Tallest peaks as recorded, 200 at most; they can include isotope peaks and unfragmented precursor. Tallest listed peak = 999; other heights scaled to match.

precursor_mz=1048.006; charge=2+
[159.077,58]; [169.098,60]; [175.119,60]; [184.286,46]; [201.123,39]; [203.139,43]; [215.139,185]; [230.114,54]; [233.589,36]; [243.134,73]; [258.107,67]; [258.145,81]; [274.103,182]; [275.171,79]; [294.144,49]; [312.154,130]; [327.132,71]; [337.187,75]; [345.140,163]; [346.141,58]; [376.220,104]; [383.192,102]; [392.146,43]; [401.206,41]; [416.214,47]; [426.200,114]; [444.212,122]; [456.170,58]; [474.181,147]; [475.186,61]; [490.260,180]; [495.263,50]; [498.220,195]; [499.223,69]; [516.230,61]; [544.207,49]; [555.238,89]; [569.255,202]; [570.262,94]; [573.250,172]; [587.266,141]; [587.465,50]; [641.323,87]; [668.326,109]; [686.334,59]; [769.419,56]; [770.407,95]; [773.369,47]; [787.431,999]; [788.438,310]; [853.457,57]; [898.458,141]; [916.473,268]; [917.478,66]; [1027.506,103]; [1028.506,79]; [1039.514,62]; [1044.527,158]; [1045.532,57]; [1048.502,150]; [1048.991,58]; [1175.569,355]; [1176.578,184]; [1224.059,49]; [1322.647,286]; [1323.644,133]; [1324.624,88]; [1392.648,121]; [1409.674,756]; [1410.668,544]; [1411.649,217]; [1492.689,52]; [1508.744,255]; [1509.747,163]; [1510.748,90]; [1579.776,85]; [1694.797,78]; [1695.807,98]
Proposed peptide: EISADAVSFMQEPSLNTQK, very strong, 99%
PTMs: none | Calculated monoisotopic mass: 2093.9939 Da | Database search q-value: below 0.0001 | Neutral mass: 2093.997 Da | Residues the ladder does not order: E1-I2, S3-A4, P13-L15, Q18-K19
Fragment annotation: 275.171 (y2 +QK), 376.220 (y3 +T), 490.260 (y4 +N), 787.431 (y7 +PSL), 916.473 (y8 +E), 1044.527 (y9 +Q), 1175.569 (y10 +M), 1322.647 (y11 +F), 1409.674 (y12 +S), 1508.744 (y13 +V), 1579.776 (y14 +A), 1694.797 (y15 +D), 243.134 (b2 +EI), 401.206 (b4 +SA), 516.230 (b5 +D), 587.266 (b6 +A), 686.334 (b7 +V), 773.369 (b8 +S), 258.145 (y2-NH3), 769.419 (y7-H2O), 770.407 (y7-NH3), 898.458 (y8-H2O), 1027.506 (y9-NH3), 1392.648 (y12-NH3), 312.154 (b3-H2O), 383.192 (b4-H2O), 498.220 (b5-H2O), 569.255 (b6-H2O), 668.326 (b7-H2O), 215.139 (a2), 159.077 (internal-SA), 201.123 (internal-IS), 230.114 (internal-TQ), 258.107 (internal-QE), 274.103 (internal-SAD), 345.140 (internal-SADA), 416.214 (internal-SLNT), 641.323 (internal-PSLNTQ), 346.141 (internal-SADA iso1), 499.223 (b5-H2O iso1), 570.262 (b6-H2O iso1), 788.438 (y7 iso1), 917.478 (y8 iso1), 1028.506 (y9-NH3 iso1), 1045.532 (y9 iso1), 1176.578 (y10 iso1), 1323.644 (y11 iso1), 1410.668 (y12 iso1), 1509.747 (y13 iso1), 1510.748 (y13 iso2), 1695.807 (y15 iso1)

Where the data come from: Taxonomy: Arabidopsis thaliana. The sample: material: seedlings; time: 8 days growth, 6 h biotin labelling; medium: liquid medium; extract: streptavidin-purified biotinylated proteins, on-bead trypsin digest. Digestion of the proteins employed trypsin. MS instrument: Q Exactive Plus.